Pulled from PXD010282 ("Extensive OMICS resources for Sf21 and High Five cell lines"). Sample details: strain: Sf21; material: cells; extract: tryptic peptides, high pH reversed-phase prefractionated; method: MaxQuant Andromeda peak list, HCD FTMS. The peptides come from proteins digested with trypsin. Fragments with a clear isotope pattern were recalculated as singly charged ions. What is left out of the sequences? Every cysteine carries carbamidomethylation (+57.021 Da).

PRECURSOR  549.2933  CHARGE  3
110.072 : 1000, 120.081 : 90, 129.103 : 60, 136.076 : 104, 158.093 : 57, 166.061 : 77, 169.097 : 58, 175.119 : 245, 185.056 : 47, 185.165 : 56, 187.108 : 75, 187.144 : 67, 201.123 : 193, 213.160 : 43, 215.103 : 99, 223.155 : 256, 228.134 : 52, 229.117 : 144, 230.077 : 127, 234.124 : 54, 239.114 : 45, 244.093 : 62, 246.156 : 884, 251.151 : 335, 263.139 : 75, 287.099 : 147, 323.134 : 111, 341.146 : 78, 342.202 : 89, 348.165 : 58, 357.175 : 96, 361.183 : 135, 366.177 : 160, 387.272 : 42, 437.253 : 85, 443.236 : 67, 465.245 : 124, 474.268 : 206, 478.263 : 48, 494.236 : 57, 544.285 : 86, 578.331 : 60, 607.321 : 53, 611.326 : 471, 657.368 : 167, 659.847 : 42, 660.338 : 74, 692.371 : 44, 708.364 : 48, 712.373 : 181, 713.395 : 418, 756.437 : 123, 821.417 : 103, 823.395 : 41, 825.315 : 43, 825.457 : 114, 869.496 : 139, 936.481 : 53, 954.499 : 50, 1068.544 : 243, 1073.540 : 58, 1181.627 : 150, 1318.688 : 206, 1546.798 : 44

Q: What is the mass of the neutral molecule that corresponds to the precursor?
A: 1644.858 Da. Working: subtract the proton mass 1.00728 from the m/z, then multiply by 3.

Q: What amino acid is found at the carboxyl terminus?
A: Arginine, R.

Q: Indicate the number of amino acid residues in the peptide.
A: Its length is 14 residues.

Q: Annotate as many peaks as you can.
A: 175.119 -> y1 +R, 246.156 -> y2 +A, 361.183 -> y3 +D, 474.268 -> y4 +L, 611.326 -> y5 +H, 712.373 -> y6 +T, 825.457 -> y7 +L, 954.499 -> y8 +E, 1068.544 -> y9 +N, 1181.627 -> y10 +I, 1318.688 -> y11 +H, 659.847 -> y11++, 1546.798 -> y13 +DL, 215.103 -> b2 +VD, 465.245 -> b4 +LH, 578.331 -> b5 +I, 692.371 -> b6 +N, 821.417 -> b7 +E, 158.093 -> y1-NH3, 187.108 -> a2, 437.253 -> a4, 201.123 -> int. DL-CO, 223.155 -> int. LH-CO, 228.134 -> int. IN, 229.117 -> int. DL, 239.114 -> int. TH, 244.093 -> int. NE, 251.151 -> int. LH, 357.175 -> int. INE, 366.177 -> int. DLH, 494.236 -> int. HINE, 110.072 -> imm(H)

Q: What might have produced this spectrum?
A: VDLHINELTHLDAR - 0.99

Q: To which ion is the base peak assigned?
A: Identity of m/z 110.072: imm(H) - the immonium ion of histidine.

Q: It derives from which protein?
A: Uncharacterized protein LOC118270264 (LOC118270264, A0A9R0D6B1, Spodoptera frugiperda), residues 95 to 108 (other genes whose proteins hold it: 1).

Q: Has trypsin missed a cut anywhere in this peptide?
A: It has none.